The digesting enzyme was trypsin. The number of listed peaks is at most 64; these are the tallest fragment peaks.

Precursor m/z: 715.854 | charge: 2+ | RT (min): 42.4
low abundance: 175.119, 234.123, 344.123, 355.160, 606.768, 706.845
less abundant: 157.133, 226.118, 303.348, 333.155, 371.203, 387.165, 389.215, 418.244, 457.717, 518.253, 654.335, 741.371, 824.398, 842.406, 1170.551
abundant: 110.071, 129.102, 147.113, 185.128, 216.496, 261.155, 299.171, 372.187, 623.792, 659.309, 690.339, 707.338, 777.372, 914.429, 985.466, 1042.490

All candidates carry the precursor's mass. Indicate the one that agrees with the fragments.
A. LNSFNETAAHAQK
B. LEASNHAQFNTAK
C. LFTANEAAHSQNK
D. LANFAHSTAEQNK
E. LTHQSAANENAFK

Candidate D: LANFAHSTAEQNK.

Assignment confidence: very high, 99%
Fragment matches:
* 110.07 = imm H
* 129.10 = y1-H2O
* 147.11 = y1
* 157.13 = a2
* 185.13 = b2
* 261.16 = y2
* 299.17 = b3
* 333.16 = int ANF
* 371.20 = y3-H2O
* 372.19 = y3-NH3
* 389.22 = y3
* 457.72 = y8++
* 518.25 = y4
* 623.79 = y11++
* 654.34 = b6
* 659.31 = y12++
* 690.34 = y6
* 706.85 = precursor-H2O++
* 707.34 = precursor-NH3++
* 741.37 = b7
* 777.37 = y7
* 824.40 = b8-H2O
* 842.41 = b8
* 914.43 = y8
* 985.47 = y9
* 1042.49 = b10
* 1170.55 = b11